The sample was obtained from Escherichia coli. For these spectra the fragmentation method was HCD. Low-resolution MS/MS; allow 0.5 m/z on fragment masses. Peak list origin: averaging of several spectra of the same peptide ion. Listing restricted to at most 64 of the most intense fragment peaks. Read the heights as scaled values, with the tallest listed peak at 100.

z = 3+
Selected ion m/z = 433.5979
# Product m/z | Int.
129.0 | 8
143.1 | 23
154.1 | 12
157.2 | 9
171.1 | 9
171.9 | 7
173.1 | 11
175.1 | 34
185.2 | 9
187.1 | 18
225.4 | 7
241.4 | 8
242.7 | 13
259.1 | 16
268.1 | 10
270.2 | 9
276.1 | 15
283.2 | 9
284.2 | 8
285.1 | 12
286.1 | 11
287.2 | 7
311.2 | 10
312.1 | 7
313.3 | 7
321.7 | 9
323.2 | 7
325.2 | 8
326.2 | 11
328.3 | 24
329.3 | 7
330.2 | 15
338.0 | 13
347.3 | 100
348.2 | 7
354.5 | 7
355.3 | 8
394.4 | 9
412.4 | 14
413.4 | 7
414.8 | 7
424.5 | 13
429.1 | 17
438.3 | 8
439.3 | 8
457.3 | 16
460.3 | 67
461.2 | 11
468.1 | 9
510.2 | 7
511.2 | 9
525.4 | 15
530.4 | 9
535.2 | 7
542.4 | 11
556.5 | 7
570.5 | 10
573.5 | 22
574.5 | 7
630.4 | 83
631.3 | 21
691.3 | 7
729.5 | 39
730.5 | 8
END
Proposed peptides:
1. LTANGIVGLLATR [very high, 99%]
Chemical formula: C57H103N17O17 | Theoretical neutral mass: 1297.7718 Da | Protein match: Glutamate racemase (murI, P22634) | Location: 124-136 | Organism: Escherichia coli
Annotation:
ion	m/z
y1-18	157.2
y1	175.1
a2	187.1
y2	276.1
y3-17	330.2
y3	347.3
b5	457.3
y4	460.3
y4 M+1	461.2
y5	573.5
y5 M+1	574.5
y6	630.4
y6 M+1	631.3
y7	729.5
y7 M+1	730.5